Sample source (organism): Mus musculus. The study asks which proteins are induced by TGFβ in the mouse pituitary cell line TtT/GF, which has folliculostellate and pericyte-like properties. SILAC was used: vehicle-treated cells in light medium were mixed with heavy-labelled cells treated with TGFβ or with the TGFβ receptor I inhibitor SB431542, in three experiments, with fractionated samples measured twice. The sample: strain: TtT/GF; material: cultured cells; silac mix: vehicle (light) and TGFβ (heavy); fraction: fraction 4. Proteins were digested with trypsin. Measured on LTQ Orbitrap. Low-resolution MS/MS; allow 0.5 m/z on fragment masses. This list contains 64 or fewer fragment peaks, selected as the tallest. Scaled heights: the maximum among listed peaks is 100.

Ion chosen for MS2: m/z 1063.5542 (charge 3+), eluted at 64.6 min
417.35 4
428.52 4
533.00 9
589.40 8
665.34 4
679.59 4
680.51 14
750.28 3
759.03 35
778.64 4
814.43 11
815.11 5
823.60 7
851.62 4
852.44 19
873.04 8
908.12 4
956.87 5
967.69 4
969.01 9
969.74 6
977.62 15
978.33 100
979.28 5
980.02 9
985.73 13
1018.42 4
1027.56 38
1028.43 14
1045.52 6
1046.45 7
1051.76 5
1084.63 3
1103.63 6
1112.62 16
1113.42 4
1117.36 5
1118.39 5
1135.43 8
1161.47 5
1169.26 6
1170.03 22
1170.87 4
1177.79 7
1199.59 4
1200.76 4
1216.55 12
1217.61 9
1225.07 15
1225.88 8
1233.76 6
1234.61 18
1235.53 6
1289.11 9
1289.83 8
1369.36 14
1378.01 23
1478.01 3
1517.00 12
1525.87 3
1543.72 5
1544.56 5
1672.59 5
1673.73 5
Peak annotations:
* 428.52 = y3+
* 680.51 = y5+
* 852.44 = y7+
* 967.69 = y8+
* 533.00 = y9++
* 1177.79 = y10+
* 589.40 = y10++
* 1517.00 = y13+
* 759.03 = y13++
* 823.60 = y14++
* 873.04 = y15++
* 978.33 = y17++
* 1027.56 = y18++
* 1112.62 = y20++
* 1170.03 = y21++
* 1233.76 = y22++
* 1378.01 = y24++
* 1478.01 = y26++
* 985.73 = y26+++
* 1135.43 = b10+
* 1234.61 = b11+
* 1543.72 = b14+
* 1169.26 = b21++
* 814.43 = y14-H2O++
* 969.01 = y17-H2O++
* 1216.55 = b11-H2O+
* 1525.87 = b14-H2O+
* 1225.07 = y22-H2O++ or y22-NH3++
* 1289.11 = y23-H2O++ or y23-NH3++
* 1235.53 = b11+ iso1
* 1544.56 = b14+ iso1
Peptide candidates:
1. YASIC[+57.0215]QQNGIVPIVEPEILPDGDHDLK[+6.0201]R[+6.0201] [firm]
Mods: carbamidomethylation on C5, a heavy SILAC label on K27 and a heavy SILAC label on R28
Molecular formula: C127[13C]12H222N38O45S
Calculated mass: 3187.6375 Da
Explained intensity: 70%
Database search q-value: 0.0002
Residues whose order the peaks leave open: Y1-A2, S3-I4, C5-Q6, G9-I10, P12-I13, P16-I18, G22-D23, H24-D25, L26-R28